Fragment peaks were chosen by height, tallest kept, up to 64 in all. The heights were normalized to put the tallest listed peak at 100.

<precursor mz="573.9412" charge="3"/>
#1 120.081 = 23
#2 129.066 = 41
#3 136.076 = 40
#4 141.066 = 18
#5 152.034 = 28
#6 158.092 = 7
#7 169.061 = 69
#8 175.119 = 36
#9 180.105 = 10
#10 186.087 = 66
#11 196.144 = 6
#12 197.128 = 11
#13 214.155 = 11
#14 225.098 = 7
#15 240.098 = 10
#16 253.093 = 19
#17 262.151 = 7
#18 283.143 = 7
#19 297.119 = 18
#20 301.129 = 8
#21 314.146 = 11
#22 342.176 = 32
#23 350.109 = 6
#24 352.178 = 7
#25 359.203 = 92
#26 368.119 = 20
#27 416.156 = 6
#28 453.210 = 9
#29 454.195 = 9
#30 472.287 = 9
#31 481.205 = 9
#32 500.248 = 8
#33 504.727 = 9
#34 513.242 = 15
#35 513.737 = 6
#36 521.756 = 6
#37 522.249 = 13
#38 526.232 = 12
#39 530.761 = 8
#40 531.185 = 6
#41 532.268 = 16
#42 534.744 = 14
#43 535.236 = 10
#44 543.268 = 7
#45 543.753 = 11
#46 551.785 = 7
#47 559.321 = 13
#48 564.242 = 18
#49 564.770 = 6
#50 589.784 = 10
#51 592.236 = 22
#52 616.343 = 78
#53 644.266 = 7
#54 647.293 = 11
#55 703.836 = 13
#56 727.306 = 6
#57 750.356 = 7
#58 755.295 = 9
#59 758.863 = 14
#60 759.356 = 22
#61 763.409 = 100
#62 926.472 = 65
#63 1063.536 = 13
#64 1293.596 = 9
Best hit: GQQLDDHYFGSIPSR [high]
Mods: none
Mass error: +0.3 ppm
Matched intensity: 70%
Bond coverage: 13 of 14
From protein: Glutamine synthetase (glnA, A0A918PZ59)
Protein positions: 234-248
Precursor neutral mass: 1718.802 Da
Peak identities: 120.081: imm(F), 136.076: imm(Y), 158.092: a2, 169.061: b2-NH3, 175.119: y1, 180.105: y3²⁺, 186.087: b2, 225.098: int(DH-CO), 253.093: int(DH), 262.151: y2, 297.119: b3-NH3, 301.129: int(HY), 314.146: b3, 342.176: y3-NH3, 359.203: y3, 368.119: int(DDH), 416.156: int(DHY), 472.287: y4, 481.205: int(LDDH), 531.185: int(DDHY), 532.268: y9²⁺, 559.321: y5, 589.784: y10²⁺, 616.343: y6, 647.293: y11²⁺, 703.836: y12²⁺, 758.863: y13-H2O²⁺, 759.356: y13-NH3²⁺, 763.409: y7, 926.472: y8, 1063.536: y9, 1293.596: y11

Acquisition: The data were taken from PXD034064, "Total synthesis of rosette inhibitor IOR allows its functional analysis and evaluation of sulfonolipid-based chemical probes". The protease here was trypsin.